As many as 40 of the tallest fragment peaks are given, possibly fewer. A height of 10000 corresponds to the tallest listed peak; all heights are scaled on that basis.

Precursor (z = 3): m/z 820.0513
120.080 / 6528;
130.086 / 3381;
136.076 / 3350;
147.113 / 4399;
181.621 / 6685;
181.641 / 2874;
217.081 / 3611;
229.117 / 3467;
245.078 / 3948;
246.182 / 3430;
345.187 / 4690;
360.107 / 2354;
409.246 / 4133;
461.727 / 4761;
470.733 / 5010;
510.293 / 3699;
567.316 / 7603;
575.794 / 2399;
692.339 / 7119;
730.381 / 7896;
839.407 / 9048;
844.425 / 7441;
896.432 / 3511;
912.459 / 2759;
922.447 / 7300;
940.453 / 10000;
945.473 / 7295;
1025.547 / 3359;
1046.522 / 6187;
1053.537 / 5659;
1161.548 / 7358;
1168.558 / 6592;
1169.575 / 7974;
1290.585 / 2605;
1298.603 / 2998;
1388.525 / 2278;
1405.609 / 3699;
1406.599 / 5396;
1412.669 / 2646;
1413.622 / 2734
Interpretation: STRPYSFTLDEDTTNYGTYVK (99%)
Mods: none; Molecular formula: C109H160N26O39; Precursor error: -0.6 ppm; Matched intensity: 80%; Cleavages seen: 16 of 20; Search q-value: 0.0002; Observed mass: 2457.132 Da; Stretches of unproven order: S1-R3, P4-S6
Explained peaks: {"940.453": "b8", "839.407": "b7", "730.381": "y6", "567.316": "y5", "844.425": "y7", "1161.548": "y10", "922.447": "b8-H2O", "945.473": "y8", "692.339": "b6", "1168.558": "b10", "120.080": "Imm-F", "1046.522": "y9", "1053.537": "b9", "470.733": "b8^2", "461.727": "b8-H2O^2", "345.187": "b3", "147.113": "y1", "409.246": "y3", "245.078": "int DE", "510.293": "y4", "1405.609": "y12", "217.081": "int DT", "229.117": "int LD", "246.182": "y2", "130.086": "y1-NH3", "1025.547": "a9", "136.076": "Imm-Y", "912.459": "a8", "1290.585": "y11", "360.107": "int DED"}

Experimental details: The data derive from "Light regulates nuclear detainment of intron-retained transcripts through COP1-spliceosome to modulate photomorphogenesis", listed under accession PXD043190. Sample source (organism): Arabidopsis thaliana. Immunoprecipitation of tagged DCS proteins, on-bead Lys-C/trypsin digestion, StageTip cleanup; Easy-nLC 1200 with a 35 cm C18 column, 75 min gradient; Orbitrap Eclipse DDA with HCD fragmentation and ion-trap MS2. The sample: genotype: DCS3 overexpression (HA tag); treatment: immunoprecipitation bait DCS3 (HA tag). Digest: trypsin. Fragmentation: HCD.